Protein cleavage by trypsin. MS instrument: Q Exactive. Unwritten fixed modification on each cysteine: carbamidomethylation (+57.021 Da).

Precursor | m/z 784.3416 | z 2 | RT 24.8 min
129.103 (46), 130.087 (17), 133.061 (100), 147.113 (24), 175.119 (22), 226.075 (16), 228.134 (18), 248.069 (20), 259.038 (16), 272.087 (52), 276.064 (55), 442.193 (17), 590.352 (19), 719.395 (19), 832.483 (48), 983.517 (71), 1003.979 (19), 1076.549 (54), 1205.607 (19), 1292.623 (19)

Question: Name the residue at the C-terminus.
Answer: K (lysine).

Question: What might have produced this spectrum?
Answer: DCSEDEIESDLKK (99%)

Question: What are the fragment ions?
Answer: 129.103 y1-18 | 130.087 y1-17 | 147.113 y1 | 248.069 a2 | 276.064 b2 | 590.352 y5 | 719.395 y6 | 832.483 y7 | 1076.549 y9 | 1292.623 y11

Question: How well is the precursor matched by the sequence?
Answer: The error is -2.1 ppm, given a calculated m/z of 784.3432.

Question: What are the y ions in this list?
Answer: y1, y5, y6, y7, y9 and y11.

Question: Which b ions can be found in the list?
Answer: b2.